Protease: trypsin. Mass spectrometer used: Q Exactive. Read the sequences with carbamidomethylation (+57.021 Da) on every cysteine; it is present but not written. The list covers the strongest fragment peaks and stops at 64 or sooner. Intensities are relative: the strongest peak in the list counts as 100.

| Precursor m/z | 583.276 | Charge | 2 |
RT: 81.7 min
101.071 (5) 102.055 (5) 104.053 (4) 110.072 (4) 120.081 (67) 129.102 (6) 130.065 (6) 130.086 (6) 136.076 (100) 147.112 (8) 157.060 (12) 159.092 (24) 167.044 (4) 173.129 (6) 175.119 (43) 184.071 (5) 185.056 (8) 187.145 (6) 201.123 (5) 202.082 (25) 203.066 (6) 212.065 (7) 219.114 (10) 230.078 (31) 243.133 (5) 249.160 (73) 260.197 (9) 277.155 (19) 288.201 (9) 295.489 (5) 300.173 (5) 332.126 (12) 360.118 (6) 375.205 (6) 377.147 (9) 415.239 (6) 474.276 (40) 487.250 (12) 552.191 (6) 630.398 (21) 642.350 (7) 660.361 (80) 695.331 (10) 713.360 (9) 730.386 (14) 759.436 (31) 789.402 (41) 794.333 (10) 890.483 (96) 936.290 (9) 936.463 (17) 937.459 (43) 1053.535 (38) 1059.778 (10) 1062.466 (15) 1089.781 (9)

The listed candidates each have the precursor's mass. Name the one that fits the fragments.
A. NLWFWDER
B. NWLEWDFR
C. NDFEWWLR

C, i.e. NDFEWWLR.

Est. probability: 99%
Fragment assignments: 102.06 -> immonium E; 120.08 -> immonium F; 159.09 -> immonium W; 175.12 -> y1; 202.08 -> a2; 212.07 -> b2-H2O; 230.08 -> b2; 288.20 -> y2; 360.12 -> b3-NH3; 377.15 -> b3; 474.28 -> y3; 642.35 -> y4-H2O; 660.36 -> y4; 789.40 -> y5; 936.46 -> y6
Another precursor seems to contribute: IYMEAWLLK [z=2] - 147.11 -> y1; 260.20 -> y2; 277.16 -> b2; 630.40 -> y5; 759.44 -> y6; 890.48 -> y7; 1053.54 -> y8